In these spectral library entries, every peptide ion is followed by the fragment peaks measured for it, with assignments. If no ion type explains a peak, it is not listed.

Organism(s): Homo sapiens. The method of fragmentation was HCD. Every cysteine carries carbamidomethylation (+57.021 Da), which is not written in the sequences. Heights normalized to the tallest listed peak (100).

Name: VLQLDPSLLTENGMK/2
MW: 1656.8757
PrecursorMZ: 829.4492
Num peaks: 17
130.088 3 y1-NH3
147.113 4 y1
185.166 24 a2
213.162 22 b2
242.151 25 internal LQ
298.178 4 internal PSL
341.219 41 b3
357.179 21 internal QLD
449.219 8 y4
569.335 8 b5
679.313 18 y6
714.361 16 y13-H2O 2+
792.392 7 y7
992.518 5 y9
1089.567 100 y10
1204.581 36 y11
1317.676 23 y12
Est. probability: 99%